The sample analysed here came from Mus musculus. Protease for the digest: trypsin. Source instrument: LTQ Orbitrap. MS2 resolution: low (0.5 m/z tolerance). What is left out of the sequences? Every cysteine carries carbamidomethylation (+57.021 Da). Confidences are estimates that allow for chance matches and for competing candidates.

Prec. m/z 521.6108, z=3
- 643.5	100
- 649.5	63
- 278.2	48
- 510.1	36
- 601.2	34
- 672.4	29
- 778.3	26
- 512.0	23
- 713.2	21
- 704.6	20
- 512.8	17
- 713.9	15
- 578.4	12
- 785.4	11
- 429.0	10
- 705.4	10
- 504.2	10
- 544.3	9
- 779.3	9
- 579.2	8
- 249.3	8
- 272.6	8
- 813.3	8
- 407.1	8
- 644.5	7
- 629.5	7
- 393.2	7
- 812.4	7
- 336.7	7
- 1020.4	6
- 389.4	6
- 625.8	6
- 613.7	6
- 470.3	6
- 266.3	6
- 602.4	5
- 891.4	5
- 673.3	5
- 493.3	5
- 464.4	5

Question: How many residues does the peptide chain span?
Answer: Length: 14 residues.

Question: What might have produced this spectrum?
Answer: HQALQAEIAGHEPR(+6.02)
Chance of being right: 0.99

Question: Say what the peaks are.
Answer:
* 643.5 = b12++
* 649.5 = y12++ or b6
* 278.2 = y2
* 510.1 = b10++
* 601.2 = y5
* 672.4 = y6
* 778.3 = b7
* 713.2 = y13++
* 704.6 = y13-H2O++
* 578.4 = b5
* 785.4 = y7
* 544.3 = y4
* 779.3 = b7 M+1
* 272.6 = y4++
* 407.1 = y3
* 393.2 = y7++
* 336.7 = y6++
* 613.7 = y11++
* 266.3 = b2
* 602.4 = y5 M+1
* 891.4 = b8
* 673.3 = y6 M+1
* 493.3 = y9++